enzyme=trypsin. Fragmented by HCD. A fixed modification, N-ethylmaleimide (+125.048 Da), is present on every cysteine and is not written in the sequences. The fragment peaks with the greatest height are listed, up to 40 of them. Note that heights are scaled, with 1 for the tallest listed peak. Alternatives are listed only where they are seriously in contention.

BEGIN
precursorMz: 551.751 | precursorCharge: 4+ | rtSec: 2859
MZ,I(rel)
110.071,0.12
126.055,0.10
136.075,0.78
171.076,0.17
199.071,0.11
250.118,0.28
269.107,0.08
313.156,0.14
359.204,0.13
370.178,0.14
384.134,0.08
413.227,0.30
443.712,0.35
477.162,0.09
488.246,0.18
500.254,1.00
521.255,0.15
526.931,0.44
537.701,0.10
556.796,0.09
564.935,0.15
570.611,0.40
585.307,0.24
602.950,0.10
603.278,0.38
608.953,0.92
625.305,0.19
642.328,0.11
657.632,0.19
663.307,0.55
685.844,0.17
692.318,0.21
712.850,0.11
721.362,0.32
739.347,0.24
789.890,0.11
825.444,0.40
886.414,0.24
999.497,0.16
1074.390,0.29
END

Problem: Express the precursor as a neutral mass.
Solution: 2202.975 Da, i.e. (m/z − 1.00728) × 4.

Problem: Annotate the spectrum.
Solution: 500.25 is y8 2+ | 608.95 is y16 3+ | 136.08 is imm. Y | 663.31 is y17 3+ | 526.93 is y14 3+ | 570.61 is y15 3+ | 443.71 is y7 2+ | 721.36 is y13 2+ | 1074.39 is b10-H2O | 886.41 is y7 | 739.35 is y6 | 585.31 is y10 2+ | 692.32 is y18 3+ | 625.31 is y5 | 488.25 is y4 | 685.84 is y12 2+ | 999.50 is y8 | 370.18 is y6 2+ | 313.16 is y5 2+ | 359.20 is y3 | 110.07 is imm. H | 642.33 is y11 2+ | 712.85 is y13-NH3 2+ | 789.89 is y14 2+ | 199.07 is b2-H2O | 537.70 is b10-H2O 2+ | 477.16 is b4-H2O | 556.80 is y9 2+ | 384.13 is internal DMH | 269.11 is internal MH

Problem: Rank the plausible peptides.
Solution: {"ESYDMHASNGILFNHESPR": "99%"}

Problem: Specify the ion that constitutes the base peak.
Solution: m/z: 500.254 | Ion: y8 2+ | Description: the last 8 residues (LFNHESPR), charge 2+

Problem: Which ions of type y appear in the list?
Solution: y3, y4, y5, y6, y7, y8, y9, y10, y11, y12, y13, y14, y15, y16, y17 and y18.